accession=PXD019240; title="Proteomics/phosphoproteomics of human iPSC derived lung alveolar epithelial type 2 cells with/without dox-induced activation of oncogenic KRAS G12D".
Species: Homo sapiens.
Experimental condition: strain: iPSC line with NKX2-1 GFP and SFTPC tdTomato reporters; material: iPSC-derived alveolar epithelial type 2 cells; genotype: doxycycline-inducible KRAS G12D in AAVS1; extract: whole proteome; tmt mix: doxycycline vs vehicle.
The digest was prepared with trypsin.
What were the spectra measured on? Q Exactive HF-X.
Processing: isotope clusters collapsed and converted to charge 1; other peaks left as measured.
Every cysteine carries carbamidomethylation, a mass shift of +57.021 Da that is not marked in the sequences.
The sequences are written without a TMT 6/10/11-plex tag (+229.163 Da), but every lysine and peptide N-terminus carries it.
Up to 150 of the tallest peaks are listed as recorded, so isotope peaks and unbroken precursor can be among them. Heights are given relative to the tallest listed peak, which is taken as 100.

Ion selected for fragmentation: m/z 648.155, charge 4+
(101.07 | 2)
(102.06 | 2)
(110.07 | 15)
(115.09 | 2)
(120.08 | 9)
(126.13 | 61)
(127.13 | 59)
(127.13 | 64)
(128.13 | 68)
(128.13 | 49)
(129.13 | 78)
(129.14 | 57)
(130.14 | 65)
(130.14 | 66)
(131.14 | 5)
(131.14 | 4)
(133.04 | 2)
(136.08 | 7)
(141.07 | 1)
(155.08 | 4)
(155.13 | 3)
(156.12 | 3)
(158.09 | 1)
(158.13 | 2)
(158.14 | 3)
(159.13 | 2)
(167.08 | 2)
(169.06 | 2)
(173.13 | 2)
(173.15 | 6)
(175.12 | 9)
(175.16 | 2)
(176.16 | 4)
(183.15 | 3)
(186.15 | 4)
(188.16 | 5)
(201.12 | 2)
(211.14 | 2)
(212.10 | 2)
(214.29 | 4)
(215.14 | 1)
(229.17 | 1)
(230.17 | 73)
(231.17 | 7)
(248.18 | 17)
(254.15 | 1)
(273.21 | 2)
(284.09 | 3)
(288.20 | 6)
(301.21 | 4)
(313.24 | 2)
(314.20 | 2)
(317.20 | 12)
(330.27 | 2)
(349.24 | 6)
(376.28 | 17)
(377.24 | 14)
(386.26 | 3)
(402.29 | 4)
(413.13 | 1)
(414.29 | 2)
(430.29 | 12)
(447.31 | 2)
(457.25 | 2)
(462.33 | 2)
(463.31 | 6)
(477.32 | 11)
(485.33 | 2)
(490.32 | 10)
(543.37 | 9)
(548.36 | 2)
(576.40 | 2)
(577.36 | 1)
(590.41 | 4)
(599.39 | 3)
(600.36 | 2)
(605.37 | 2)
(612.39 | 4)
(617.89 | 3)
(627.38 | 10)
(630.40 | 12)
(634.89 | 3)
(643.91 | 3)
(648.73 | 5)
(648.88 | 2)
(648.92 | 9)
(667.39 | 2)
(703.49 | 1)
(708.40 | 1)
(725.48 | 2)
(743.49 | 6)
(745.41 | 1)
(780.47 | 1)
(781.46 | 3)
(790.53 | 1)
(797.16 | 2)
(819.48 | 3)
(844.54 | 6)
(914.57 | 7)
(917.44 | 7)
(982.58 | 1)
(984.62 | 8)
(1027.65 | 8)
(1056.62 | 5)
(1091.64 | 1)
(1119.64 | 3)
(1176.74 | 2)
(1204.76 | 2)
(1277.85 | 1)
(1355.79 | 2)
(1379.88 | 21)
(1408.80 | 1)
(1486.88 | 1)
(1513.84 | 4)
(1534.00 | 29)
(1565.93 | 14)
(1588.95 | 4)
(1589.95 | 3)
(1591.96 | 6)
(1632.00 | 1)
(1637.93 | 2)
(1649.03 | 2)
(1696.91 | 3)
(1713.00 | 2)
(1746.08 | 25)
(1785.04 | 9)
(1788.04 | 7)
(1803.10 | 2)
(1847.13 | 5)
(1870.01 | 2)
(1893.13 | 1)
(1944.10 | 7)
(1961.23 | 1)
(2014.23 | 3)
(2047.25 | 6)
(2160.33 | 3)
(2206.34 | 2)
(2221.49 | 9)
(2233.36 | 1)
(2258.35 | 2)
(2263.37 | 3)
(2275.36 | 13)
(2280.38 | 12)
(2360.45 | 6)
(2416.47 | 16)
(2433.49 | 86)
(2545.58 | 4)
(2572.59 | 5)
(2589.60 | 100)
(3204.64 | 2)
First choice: SLLSLTPDKKENLSK
Chance of being right: 0.99
Modified residues: only the fixed ones
Elemental formula: C105[13C]16H209N23[15N]4O33
Calculated monoisotopic mass: 2588.5924 Da
Explained intensity: 63%
Backbone bonds with an ion: 13 of 14
Source protein: Protein FAM83B (FAM83B, Q5T0W9)
Protein's organism: Homo sapiens
Measured neutral mass: 2588.591 Da
Order not shown by the fragments: E11-N12
Peak identities: 102.06 immonium E, 126.13 reporter ion, 127.13 reporter ion, 127.13 reporter ion, 128.13 reporter ion, 128.13 reporter ion, 129.13 reporter ion, 129.14 reporter ion, 130.14 reporter ion, 130.14 reporter ion, 131.14 reporter ion, 131.14 reporter ion, 230.17 tag ion, 231.17 tag ion 13C, 317.20 b1, 376.28 y1, 402.29 a2, 430.29 b2, 463.31 y2, 543.37 b3, 576.40 y3, 612.39 b4-H2O, 630.40 b4, 643.91 parent-NH3++++, 725.48 b5-H2O, 743.49 b5, 819.48 y5, 844.54 b6, 1056.62 b8, 1176.74 y6, 1534.00 y7, 1632.00 y8-NH3, 1649.03 y8, 1746.08 y9, 1847.13 y10, 2014.23 b12, 2047.25 y12, 2160.33 y13, 2589.60 parent